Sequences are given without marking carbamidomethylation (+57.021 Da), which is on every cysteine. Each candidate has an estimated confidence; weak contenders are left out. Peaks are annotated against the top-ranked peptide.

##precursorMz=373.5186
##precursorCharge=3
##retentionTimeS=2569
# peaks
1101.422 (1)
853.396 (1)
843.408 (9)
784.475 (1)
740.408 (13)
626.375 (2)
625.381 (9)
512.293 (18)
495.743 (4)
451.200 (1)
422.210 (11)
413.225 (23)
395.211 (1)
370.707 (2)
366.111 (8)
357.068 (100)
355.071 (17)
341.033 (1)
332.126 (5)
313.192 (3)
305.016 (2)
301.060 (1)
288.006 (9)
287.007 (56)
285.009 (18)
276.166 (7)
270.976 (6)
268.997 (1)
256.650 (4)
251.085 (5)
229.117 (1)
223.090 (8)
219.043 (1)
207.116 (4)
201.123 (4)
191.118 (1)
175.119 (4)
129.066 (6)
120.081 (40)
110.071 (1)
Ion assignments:
y1 +R: 175.119
y2 +T: 276.166
y3 +H: 413.225
y3^2: 207.116
y4 +V: 512.293
y4^2: 256.650
y5 +L: 625.381
y5^2: 313.192
y6 +D: 740.408
y6^2: 370.707
y3-H2O: 395.211
a2: 191.118
imm(H): 110.071
imm(F): 120.081
Likeliest peptide: AFCDLVHTR
Estimated confidence: 99%
Mods: only the fixed ones
Share of listed intensity explained: 32%
Bonds covered: 6 of 8
Protein's organism: Homo sapiens
Residues the ladder does not order: A1-C3

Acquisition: The sample under study is from Homo sapiens. Fragmentation = HCD.